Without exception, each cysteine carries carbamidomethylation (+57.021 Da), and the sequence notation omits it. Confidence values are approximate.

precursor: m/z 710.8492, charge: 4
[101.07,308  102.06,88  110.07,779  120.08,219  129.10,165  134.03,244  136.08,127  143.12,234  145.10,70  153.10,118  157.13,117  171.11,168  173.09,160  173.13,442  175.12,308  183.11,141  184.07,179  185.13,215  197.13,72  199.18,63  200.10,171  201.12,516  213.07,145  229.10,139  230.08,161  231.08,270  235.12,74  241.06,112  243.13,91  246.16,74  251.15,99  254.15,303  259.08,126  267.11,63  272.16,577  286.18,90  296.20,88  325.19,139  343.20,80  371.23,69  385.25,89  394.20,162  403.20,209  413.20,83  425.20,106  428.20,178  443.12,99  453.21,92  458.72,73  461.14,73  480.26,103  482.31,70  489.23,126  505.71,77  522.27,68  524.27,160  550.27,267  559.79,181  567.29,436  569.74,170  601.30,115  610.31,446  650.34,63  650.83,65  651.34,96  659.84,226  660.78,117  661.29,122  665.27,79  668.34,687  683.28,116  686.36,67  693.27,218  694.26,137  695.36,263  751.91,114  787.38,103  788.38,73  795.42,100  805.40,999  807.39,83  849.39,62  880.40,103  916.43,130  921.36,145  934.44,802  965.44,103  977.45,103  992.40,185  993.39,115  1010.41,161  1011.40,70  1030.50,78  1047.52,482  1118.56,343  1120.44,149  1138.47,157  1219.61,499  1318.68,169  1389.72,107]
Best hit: unknown

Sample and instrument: The sample was obtained from Neurospora crassa. Digestion was done with trypsin. The instrument was Q Exactive.